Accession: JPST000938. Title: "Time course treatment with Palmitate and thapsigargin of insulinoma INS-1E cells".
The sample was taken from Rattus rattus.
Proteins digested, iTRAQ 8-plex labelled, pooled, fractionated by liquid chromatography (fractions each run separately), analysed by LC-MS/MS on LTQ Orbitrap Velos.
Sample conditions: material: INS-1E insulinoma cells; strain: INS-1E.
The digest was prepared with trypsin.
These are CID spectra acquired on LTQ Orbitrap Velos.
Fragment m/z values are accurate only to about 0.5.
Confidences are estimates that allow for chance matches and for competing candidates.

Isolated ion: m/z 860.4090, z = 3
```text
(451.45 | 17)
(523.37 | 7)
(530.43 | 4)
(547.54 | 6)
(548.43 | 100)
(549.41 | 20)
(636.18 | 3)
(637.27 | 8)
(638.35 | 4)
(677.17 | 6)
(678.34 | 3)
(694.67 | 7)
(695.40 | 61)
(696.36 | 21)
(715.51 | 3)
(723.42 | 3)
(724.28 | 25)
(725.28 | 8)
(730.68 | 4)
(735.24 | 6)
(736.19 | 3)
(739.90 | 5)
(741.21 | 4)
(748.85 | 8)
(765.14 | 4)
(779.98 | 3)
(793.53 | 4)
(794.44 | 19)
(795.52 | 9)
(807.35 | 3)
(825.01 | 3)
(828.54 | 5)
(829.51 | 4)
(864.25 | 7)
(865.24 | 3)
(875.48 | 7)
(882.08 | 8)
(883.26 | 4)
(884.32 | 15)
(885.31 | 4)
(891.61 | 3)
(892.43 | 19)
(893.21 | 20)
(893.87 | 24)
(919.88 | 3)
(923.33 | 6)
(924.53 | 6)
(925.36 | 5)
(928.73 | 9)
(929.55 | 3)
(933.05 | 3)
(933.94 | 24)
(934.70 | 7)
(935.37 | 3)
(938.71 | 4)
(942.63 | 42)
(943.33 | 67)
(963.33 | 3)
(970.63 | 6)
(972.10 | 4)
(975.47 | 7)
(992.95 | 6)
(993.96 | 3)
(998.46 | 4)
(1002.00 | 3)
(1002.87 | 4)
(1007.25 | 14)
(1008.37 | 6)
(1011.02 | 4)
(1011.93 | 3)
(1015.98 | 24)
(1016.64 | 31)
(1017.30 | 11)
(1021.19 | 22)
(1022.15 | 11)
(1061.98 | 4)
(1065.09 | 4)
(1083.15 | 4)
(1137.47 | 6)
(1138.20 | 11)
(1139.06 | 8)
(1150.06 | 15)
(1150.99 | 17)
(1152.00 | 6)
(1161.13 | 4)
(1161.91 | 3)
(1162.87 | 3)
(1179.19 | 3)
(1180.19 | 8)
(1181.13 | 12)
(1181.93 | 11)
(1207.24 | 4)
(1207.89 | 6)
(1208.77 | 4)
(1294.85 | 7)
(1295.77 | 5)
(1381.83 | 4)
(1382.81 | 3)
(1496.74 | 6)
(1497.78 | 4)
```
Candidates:
#1 [iTRAQ8plex]-W[Dioxidation]NSPAEEGSSDC[Carbamidomethyl]EVFPK[iTRAQ8plex] | 90%
Modified residues: an iTRAQ 8-plex tag on the N-terminus, dioxidation on W1, carbamidomethylation on C12 and an iTRAQ 8-plex tag on K17
Formula: C97[13C]14H167N27[15N]2O39S
Monoisotopic mass: 2578.2107 Da
Error: -2.1 ppm
From protein: Heat shock 70 kDa protein 4 (Hspa4, O88600)
Measured neutral mass: 2578.205 Da
Order not fixed by the main ion series: P4-A5, G8-D11, C12-E13
Labelled peaks: 548.43 -> y_2+ | 943.33 -> b_14++ | 695.40 -> y_3+ | 1016.64 -> b_15++ | 724.28 -> b_3+ | 933.94 -> b_14-H2O++ | 893.21 -> b_13++ | 549.41 -> y_2+ iso1 | 794.44 -> y_4+ | 892.43 -> b_5+ | 451.45 -> y_1+ | 884.32 -> b_13-H2O++ | 928.73 -> y_14++ | 795.52 -> y_4+ iso1 | 637.27 -> b_2+ | 725.28 -> b_3+ iso1 | 523.37 -> b_1+ | 1496.74 -> b_11+ | 1497.78 -> b_11+ iso1 | 972.10 -> y_15++ | 638.35 -> b_2+ iso1 | 715.51 -> y_10++ | 779.98 -> y_11++